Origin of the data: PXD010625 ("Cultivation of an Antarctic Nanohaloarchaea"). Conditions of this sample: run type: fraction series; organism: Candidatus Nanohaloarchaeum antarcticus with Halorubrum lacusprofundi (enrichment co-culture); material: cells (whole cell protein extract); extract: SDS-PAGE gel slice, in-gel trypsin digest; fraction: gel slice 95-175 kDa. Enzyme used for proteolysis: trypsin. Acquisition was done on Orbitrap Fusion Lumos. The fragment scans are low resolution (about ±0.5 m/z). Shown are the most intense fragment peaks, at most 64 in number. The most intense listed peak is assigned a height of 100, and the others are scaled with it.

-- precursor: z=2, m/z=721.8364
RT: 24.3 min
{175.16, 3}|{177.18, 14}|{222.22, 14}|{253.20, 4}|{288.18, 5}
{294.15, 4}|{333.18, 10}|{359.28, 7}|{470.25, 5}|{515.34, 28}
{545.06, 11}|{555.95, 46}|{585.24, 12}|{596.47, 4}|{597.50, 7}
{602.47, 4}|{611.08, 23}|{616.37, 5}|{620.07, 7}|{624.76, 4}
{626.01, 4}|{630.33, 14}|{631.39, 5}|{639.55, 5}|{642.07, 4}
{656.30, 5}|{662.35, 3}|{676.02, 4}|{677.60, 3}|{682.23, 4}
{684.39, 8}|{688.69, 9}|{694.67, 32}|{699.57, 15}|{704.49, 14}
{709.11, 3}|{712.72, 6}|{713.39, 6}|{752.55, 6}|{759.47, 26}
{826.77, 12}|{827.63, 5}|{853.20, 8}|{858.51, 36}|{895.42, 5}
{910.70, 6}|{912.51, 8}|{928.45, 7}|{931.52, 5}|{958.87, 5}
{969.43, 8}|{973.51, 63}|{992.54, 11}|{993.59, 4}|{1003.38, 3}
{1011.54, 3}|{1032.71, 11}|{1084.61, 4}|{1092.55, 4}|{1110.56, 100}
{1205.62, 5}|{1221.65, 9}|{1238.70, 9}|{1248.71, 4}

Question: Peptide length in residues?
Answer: It contains 12 residues.

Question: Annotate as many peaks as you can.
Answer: y1 (175.16), a1 (177.18), b2 (333.18), y3 (359.28), b3 (470.25), y5 (515.34), y10++ (555.95), b4 (585.24), y11-H2O++ (611.08), y6 (630.33), y6 iso1 (631.39), a5 (656.30), b5 (684.39), y7 (759.47), y8 (858.51), b7 (928.45), y9 (973.51), b9 (1084.61), y10-H2O (1092.55), y10 (1110.56), y11-NH3 (1221.65), y11 (1238.70)

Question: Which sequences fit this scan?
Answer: [+57.0215]-FQHDVEDGVSPR - strong

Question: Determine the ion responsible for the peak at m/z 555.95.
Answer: That peak, m/z 555.95, is y10++: the last 10 residues (HDVEDGVSPR), charge 2+.

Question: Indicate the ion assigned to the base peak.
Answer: The peak at m/z 1110.56 is assigned to y10, which represents the last 10 residues (HDVEDGVSPR), charge 1+.

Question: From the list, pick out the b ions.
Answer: b2, b3, b4, b5, b7 and b9.

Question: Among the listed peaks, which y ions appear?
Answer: y1, y3, y5, y6, y7, y8, y9, y10 and y11.